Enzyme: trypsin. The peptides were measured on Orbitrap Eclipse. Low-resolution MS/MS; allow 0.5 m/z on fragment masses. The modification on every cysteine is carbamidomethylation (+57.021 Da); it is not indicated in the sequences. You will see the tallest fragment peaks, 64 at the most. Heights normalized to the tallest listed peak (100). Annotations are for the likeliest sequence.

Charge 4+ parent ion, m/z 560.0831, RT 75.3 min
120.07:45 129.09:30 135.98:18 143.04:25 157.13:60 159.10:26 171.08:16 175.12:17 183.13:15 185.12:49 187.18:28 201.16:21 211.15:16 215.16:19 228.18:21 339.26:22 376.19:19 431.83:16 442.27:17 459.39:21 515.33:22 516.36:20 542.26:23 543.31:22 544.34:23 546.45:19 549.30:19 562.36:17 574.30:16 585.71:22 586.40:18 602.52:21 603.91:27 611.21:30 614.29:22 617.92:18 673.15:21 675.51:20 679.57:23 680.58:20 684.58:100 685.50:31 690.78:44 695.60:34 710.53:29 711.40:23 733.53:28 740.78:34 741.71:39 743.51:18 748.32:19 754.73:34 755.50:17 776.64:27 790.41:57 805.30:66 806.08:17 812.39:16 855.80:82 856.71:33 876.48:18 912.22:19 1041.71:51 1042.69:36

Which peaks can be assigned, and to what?
y1 175.12
y5 544.34
y11++ 611.21
y12++ 684.58
y13++ 740.78
y14++ 776.64
y15++ 805.30
y16++ 855.80
y17++ 912.22
b2 185.12
b14++ 748.32
a2 or y1-H2O 157.13
imm F 120.07

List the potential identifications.
ALETLTGALFQRPPVVAAVKR 0.99

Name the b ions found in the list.
b2 and b14.

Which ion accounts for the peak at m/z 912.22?
The identity of the m/z 912.22 peak is y17++: the last 17 residues (LTGALFQRPPVVAAVKR), charge 2+.